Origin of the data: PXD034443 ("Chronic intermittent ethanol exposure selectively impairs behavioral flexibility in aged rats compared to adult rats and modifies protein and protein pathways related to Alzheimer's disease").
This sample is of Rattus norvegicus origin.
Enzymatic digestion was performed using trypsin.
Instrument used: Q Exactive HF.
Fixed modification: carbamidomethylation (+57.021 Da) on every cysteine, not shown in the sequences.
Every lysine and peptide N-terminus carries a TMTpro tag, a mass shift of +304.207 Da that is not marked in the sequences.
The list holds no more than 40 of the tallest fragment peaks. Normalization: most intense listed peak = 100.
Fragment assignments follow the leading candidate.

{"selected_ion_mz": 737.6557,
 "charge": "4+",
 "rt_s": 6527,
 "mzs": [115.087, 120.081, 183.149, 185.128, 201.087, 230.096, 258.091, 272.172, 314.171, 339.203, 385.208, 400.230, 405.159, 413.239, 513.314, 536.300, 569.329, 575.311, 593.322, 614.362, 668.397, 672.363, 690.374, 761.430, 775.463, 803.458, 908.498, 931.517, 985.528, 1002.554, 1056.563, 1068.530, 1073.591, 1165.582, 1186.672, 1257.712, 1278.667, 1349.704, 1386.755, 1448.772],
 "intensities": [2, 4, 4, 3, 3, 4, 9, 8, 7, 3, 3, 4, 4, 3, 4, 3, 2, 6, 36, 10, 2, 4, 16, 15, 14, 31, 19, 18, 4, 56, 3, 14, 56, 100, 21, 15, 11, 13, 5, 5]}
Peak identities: 1165.582 (y9+); 1073.591 (b9+); 1002.554 (b8+); 593.322 (b4+); 803.458 (b6+); 1186.672 (b10+); 908.498 (y7+); 931.517 (b7+); 690.374 (b5+); 761.430 (y6+); 1257.712 (b11+); 1068.530 (y8+); 775.463 (a6+); 1349.704 (y11+); 1278.667 (y10+); 614.362 (y5+); 258.091 (int(PC)); 272.172 (y2+); 314.171 (int(LAE)); 575.311 (b4-H2O+); 1386.755 (b12+); 1448.772 (y12+); 230.096 (int(PC-CO)); 400.230 (y3+); 985.528 (b8-NH3+); 120.081 (immonium F); 513.314 (y4+); 405.159 (int(PCF)); 672.363 (b5-H2O+); 536.300 (b3+); 201.087 (int(AE)); 385.208 (int(ALAE)); 185.128 (int(AL)); 339.203 (int(PIQ)); 1056.563 (b9-NH3+); 413.239 (int(AELV))
Suggested sequence: SGSGPIQAALAELVALPCFFTLQPR
Estimated confidence: 99%
Other candidates: none close
Mods: only the fixed ones; Calculated mass: 2946.5962 Da; Intensity explained: 98%; Protein: Neurocan core protein (Ncan, P55067); Residues: 41-65; Neutral mass: 2946.594 Da; Order taken from the database: S1-S3, P24-R25